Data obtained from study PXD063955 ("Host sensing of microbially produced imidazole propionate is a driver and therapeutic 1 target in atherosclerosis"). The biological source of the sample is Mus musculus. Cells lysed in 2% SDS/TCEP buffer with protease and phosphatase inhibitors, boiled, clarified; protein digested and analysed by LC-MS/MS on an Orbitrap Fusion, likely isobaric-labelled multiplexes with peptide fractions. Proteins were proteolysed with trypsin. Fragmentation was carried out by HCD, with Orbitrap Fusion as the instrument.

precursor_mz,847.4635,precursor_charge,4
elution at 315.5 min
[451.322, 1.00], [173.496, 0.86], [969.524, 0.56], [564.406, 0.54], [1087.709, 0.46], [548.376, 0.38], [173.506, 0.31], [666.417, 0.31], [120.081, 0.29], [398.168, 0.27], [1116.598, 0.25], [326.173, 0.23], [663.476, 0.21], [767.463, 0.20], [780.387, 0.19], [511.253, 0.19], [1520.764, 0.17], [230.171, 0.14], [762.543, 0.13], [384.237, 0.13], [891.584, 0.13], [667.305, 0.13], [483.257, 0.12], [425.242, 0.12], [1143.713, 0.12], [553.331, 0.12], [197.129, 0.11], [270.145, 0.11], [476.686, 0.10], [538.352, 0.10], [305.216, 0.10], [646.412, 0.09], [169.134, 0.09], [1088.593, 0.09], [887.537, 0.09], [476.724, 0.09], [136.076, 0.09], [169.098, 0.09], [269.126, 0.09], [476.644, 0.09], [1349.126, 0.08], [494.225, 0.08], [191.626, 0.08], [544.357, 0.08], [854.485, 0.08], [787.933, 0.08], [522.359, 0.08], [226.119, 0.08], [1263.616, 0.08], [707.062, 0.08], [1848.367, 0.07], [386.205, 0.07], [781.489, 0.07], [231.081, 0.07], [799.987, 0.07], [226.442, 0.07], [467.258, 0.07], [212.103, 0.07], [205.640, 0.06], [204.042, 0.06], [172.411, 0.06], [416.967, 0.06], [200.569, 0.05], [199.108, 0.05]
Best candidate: [+304.2071]-TFITSDFM[+15.9949]TGVPATPGNEIPVEVVLK[+304.2071], 0.99
PTMs: a TMTpro tag on the N-terminus, oxidation on M8 and a TMTpro tag on K26 | Theoretical neutral mass: 3385.8340 Da | Mass error: -2.7 ppm | Share of listed intensity explained: 57% | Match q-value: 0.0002 | Observed mass: 3385.825 Da | Stretches of unproven order: T1-F2, S5-D6, T9-V11, P12-I19, P20-V21
Annotation: 120.081 is imm(F), 169.098 is int. PA, 169.134 is int. VP-CO, 197.129 is int. VP, 199.108 is int. TP, 269.126 is int. PGN, 270.145 is int. PAT, 305.216 is whole tag, 326.173 is int. PVE, 398.168 is int. PGNE, 425.242 is int. PVEV, 451.322 is y1+, 511.253 is int. PGNEI, 544.357 is y7++, 553.331 is b2+, 564.406 is y2+, 663.476 is y3+, 666.417 is b3+, 762.543 is y4+, 767.463 is b4+, 891.584 is y5+, 969.524 is b6+, 1087.709 is y7+, 1088.593 is a7+, 1116.598 is b7+, 1263.616 is b8+, 1520.764 is b11+